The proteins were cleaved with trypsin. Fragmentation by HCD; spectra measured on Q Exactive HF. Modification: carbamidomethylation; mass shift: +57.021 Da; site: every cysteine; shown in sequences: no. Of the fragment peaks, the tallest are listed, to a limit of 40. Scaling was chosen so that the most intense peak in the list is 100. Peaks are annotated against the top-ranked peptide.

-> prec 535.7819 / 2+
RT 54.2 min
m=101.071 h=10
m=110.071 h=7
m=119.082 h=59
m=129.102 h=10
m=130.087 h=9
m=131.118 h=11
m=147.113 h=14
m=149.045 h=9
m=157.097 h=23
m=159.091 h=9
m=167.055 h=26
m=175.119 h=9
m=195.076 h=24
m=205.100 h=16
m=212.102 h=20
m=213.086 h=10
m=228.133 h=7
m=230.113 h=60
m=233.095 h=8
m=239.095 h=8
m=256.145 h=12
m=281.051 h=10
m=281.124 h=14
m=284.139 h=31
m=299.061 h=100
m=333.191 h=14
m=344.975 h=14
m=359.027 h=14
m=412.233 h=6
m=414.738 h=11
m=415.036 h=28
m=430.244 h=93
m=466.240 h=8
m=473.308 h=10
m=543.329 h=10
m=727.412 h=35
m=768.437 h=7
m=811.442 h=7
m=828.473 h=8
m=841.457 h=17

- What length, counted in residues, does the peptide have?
  Residues: 9.

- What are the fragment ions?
  147.11 = y1, 333.19 = y2, 430.24 = y3, 543.33 = y4, 727.41 = y6, 841.46 = y7, 230.11 = b2, 129.10 = y1-H2O, 130.09 = y1-NH3, 412.23 = y3-H2O, 212.10 = b2-H2O, 213.09 = b2-NH3, 101.07 = Q immonium, 159.09 = W immonium

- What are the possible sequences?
  - TQNPSLPWK, probability 0.90